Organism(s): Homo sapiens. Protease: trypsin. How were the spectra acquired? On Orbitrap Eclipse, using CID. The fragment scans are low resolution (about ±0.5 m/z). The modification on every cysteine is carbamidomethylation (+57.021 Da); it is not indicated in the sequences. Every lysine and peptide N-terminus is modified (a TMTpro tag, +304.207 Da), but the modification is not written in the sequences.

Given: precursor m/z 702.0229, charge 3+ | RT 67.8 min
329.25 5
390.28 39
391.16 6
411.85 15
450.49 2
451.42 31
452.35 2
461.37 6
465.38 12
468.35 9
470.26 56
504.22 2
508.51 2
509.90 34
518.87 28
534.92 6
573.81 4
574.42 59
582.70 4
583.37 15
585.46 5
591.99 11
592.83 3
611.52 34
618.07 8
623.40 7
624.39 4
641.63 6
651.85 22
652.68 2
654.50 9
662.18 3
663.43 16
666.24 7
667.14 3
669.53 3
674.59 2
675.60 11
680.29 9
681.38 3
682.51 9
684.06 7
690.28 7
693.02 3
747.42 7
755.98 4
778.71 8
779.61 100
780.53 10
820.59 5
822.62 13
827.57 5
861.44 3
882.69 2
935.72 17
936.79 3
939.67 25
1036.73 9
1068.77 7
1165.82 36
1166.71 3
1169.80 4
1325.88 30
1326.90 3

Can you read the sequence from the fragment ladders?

The neutral mass calculated from the precursor m/z 702.0229 and charge 3+ is 2103.047 Da.

We read the y series from the C-terminus, starting from water plus a proton (19.018):
y1 451.42: +432.40 = K(+304.21)
y2 611.52: +160.10 = C(+57.02)
y3 682.51: +70.99 = A
y4 779.61: +97.10 = P
y5 939.67: +160.06 = C(+57.02)
y6 1068.77: +129.10 = E
y7 1169.80: +101.03 = T
From the end of the y ladder to the whole peptide (MH+): 934.25 = a stretch that the mass alone does not identify

Stepping through the b ions from the N-terminus, beginning from a proton (1.007):
b1 465.38: +464.37 = C(+57.02) with the terminal +304.21
b3 675.60: +210.22 = a gap that may be L/I + P (this step gives no order)
b4 822.62: +147.02 = perhaps F, or M(+15.99)
b5 935.72: +113.10 = L/I
b6 1036.73: +101.01 = T
b7 1165.82: +129.09 = E
b8 1325.88: +160.06 = C(+57.02)

Together the steps give C[210.22 Da][147.02 Da]LTECPACK, with each open stretch written as its mass. Each L may be isoleucine.

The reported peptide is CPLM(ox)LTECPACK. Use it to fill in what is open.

210.22 Da is PL, whose residues add up to 210.137.
147.02 Da is M(ox), whose residues add up to 147.035.
Total: 2103.048 Da calculated, 2103.047 Da from the precursor.

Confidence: firm, 99%
Identified fragments: y4 (779.61); b7-H2O++ (574.42); y4++ (390.28); b7 (1165.82); b6-H2O++ (509.90); y2 (611.52); y1 (451.42); b8 (1325.88); b6++ (518.87); y5 (939.67); b5 (935.72); b8++ (663.43); b7++ (583.37); b4++ (411.85); b4 (822.62); b1 (465.38); b3 (675.60); y4 isotope (780.53); b6 (1036.73); y3 (682.51); b8-H2O++ (654.50); y6 (1068.77); y6++ (534.92); y7++ (585.46); y11++ (820.59); b11++ (827.57); y7 (1169.80); b8 isotope (1326.90); b5 isotope (936.79); b7 isotope (1166.71); y1 isotope (452.35)